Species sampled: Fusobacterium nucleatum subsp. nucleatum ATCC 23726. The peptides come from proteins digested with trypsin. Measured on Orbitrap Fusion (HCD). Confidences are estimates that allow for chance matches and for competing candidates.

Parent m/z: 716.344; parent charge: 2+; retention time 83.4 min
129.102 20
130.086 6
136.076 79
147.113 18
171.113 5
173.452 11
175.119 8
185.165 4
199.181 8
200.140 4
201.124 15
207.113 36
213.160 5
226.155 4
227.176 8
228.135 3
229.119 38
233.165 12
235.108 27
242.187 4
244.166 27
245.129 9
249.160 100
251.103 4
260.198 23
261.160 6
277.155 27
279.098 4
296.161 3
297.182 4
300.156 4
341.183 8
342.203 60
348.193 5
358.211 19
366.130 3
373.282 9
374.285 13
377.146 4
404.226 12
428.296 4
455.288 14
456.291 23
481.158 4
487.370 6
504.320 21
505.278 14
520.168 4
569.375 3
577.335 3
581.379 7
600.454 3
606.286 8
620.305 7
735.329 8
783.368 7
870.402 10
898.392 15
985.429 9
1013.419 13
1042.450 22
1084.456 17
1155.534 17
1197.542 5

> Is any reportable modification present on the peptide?
Yes. To report: deamidation on N5.

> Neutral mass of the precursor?
1430.673 Da, i.e. (m/z − 1.00728) × 2.

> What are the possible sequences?
YILGN(+0.98)SYDFNPK
Confidence: near certain, 99%
Competing matches: -

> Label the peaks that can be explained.
147.11  y1
244.17  y2
358.21  y3
505.28  y4
620.31  y5
783.37  y6
870.40  y7
985.43  y8
1042.45  y9
1155.53  y10
277.16  b2
129.10  y1-H2O
130.09  y1-NH3
226.16  y2-H2O
341.18  y3-NH3
249.16  a2
171.11  int. LG
199.18  int. IL-CO
227.18  int. IL
251.10  int. SY
279.10  int. YD
366.13  int. N(+0.98)SY
377.15  int. DFN
481.16  int. N(+0.98)SYD
136.08  imm(Y)

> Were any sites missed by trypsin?
The peptide contains none.

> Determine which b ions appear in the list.
b2.